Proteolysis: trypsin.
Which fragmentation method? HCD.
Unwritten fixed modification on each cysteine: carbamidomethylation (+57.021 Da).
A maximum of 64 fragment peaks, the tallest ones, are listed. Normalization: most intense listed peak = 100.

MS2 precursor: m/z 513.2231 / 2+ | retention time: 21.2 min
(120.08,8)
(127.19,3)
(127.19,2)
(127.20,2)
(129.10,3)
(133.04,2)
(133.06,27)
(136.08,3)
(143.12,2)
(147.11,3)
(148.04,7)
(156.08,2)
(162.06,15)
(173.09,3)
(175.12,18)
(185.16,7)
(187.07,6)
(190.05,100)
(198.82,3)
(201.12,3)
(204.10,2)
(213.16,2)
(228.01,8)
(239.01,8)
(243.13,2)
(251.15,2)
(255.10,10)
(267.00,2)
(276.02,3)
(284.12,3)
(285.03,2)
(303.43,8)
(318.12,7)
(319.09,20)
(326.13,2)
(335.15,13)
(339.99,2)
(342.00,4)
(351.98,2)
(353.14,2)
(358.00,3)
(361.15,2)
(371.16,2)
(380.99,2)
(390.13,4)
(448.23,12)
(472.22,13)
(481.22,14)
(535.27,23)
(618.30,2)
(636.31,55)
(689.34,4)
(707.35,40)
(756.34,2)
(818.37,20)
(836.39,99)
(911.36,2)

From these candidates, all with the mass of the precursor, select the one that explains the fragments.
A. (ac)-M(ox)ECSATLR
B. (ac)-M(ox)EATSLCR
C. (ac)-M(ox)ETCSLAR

B
Matched b and y fragment ions: 5 for A, 10 for B and 5 for C.

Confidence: 99%
Marked peaks: [(133.04, "immonium C(cam)"), (162.06, "a1"), (173.09, "int AT"), (175.12, "y1"), (190.05, "b1"), (201.12, "int SL"), (255.10, "b2-CH4SO"), (318.12, "y2-NH3"), (319.09, "b2"), (326.13, "b3-CH4SO"), (335.15, "y2"), (361.15, "int SLC"), (390.13, "b3"), (448.23, "y3"), (481.22, "p-CH4SO++"), (535.27, "y4"), (618.30, "y5-H2O"), (636.31, "y5"), (689.34, "y6-H2O"), (707.35, "y6"), (818.37, "y7-H2O"), (836.39, "y7")]